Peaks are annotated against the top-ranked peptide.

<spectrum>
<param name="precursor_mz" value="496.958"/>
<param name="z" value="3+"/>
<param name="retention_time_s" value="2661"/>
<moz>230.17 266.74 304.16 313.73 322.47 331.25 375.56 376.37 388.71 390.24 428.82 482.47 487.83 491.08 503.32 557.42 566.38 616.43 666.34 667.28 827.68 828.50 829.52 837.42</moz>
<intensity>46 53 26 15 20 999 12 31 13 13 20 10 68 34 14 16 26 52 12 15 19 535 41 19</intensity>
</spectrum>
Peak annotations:
376.37 → y(1)
266.74 → y(2)^2+
331.25 → y(3)^2+
390.24 → b(1)
503.32 → b(2)
616.43 → b(3)
828.50 → b(5)
491.08 → prec-H2O^3+
829.52 → b(5) isotope
Matches:
* [+229.1629]-C[+57.0215]IIPN[+0.9840]ERK[+229.1629]	near certain
Modifications: a TMT 6/10/11-plex tag on the N-terminus, carbamidomethylation on C1, deamidation on N5 and a TMT 6/10/11-plex tag on K8
Chemical formula: C59[13C]8H115N15[15N]2O18S
Theoretical neutral mass: 1487.8536 Da
Bonds covered: 6 of 7
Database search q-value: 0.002
Protein's organism: Mus musculus
Precursor neutral mass: 1487.852 Da

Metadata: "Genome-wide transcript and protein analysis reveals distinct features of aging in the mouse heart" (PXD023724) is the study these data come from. Sample source (organism): Mus musculus. Sample conditions: strain: Diversity Outbred; material: heart; mixed in run: 10 mice of ages 6, 12 and 18 months, both sexes. Digestion: trypsin. Fragmentation: CID; instrument: Orbitrap Fusion. MS2 resolution: low (0.5 m/z tolerance).